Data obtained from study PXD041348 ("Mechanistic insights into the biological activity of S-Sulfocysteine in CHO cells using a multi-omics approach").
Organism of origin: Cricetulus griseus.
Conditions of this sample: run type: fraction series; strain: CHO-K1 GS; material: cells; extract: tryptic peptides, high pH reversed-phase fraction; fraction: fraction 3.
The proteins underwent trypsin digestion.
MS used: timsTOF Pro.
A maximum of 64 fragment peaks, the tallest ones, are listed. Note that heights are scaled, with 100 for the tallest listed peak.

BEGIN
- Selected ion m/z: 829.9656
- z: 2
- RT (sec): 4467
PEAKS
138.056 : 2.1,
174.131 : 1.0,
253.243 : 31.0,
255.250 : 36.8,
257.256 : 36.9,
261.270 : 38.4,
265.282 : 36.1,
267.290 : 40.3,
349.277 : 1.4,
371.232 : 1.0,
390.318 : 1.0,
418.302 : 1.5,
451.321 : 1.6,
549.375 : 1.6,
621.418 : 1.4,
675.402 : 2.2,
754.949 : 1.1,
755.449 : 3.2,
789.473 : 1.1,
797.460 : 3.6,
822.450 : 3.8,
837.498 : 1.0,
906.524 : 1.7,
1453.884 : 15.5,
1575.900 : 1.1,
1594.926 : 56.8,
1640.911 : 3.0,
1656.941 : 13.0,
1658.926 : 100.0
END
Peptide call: [TMTpro]-LQEM[Oxidation]ESAVK[TMTpro]
Est. probability: 90%
Mods: a TMTpro tag on the N-terminus, oxidation on M4 and a TMTpro tag on K9
Chemical formula: C59[13C]14H125N13[15N]4O23S
Monoisotopic mass: 1657.9206 Da
Mass error: -2.4 ppm
Bonds covered: 5 of 8
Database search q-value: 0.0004
Observed mass: 1657.917 Da
Order taken from the database: Q2-E3, E5-S6, A7-V8
Peak assignments:
- 1658.926: parent
- 822.450: b4
- 675.402: b3
- 451.321: y1
- 418.302: b1
- 621.418: y3
- 837.498: y5